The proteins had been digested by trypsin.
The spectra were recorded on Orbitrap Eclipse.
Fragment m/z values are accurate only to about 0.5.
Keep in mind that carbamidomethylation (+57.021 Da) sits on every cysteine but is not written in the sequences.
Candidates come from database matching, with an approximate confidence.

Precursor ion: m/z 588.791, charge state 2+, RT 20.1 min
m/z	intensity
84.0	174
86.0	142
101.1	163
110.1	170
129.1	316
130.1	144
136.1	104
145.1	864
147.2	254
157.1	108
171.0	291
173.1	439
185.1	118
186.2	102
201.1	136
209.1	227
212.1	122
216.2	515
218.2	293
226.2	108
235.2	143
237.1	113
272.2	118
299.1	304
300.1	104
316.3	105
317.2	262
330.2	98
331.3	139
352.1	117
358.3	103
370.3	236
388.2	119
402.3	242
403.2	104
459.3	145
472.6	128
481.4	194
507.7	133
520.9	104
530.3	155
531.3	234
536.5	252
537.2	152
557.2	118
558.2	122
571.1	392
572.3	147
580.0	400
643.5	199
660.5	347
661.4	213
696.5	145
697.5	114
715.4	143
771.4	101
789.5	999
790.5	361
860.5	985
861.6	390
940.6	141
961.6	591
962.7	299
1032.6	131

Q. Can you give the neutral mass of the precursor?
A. 1175.567 Da; that is (m/z − 1.00728) times 2.

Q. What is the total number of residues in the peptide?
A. The peptide is 12 residues long.

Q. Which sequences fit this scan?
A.
1. SGATAEEEALAK | 0.99

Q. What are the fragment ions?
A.
mz,ion
789.5,y7
860.5,y8
145.1,b2
961.6,y9
216.2,b3
580.0,precursor-H2O(2+)
861.6,y8 iso1
790.5,y7 iso1
660.5,y6
129.1,y1-H2O
299.1,b4-H2O
962.7,y9 iso1
218.2,y2
317.2,b4
147.2,y1
402.3,y4
531.3,y5
481.4,y9(2+)
86.0,imm L/I
331.3,y3
1032.6,y10
388.2,b5
771.4,y7-H2O

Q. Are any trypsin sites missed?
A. No missed sites.